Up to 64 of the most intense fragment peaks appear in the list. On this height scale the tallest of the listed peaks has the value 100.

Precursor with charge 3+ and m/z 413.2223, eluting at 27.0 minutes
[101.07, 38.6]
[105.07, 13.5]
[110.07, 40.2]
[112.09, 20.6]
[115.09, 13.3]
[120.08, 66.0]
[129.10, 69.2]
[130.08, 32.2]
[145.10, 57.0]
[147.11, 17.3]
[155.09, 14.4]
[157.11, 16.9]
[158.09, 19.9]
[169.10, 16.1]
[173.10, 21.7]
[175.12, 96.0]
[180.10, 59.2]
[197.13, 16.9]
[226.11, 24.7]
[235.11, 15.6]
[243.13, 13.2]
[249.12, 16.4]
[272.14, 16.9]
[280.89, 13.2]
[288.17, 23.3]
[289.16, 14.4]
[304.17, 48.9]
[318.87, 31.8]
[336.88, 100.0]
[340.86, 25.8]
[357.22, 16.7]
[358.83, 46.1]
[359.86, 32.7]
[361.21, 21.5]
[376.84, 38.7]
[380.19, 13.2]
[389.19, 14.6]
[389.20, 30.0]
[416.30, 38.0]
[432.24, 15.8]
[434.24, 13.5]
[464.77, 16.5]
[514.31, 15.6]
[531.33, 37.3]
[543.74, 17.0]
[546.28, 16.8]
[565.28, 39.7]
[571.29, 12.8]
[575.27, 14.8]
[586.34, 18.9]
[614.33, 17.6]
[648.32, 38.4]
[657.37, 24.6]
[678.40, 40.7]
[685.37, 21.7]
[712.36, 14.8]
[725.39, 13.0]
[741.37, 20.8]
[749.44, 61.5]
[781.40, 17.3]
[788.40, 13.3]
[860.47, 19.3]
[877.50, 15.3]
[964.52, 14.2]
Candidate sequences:
1. TATSQAFDKIR	99%
Formula: C53H88N16O18
Calculated monoisotopic mass: 1236.6463 Da
Backbone bonds with an ion: 8 of 10
Protein's organism: Corynebacterium glutamicum
Order not shown by the fragments: T1-A2, K9-I10
Labelled peaks: 101.07 Q immonium | 112.09 R-NH3 immonium | 120.08 F immonium | 145.10 a2 | 158.09 y1-NH3 | 173.10 b2 | 175.12 y1 | 416.30 y3 | 514.31 y4-NH3 | 531.33 y4 | 678.40 y5 | 749.44 y6 | 860.47 y7-NH3 | 877.50 y7 | 964.52 y8

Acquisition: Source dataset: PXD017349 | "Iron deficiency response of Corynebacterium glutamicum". Taxon: Corynebacterium glutamicum ATCC 13032. Experimental condition: strain: ATCC 13032; genotype: wild type; material: cells; medium: glucose minimal medium; time: late exponential phase; treatment: regular iron; dose: 36 µM iron. The digest was prepared with trypsin. Instrument | TripleTOF 6600.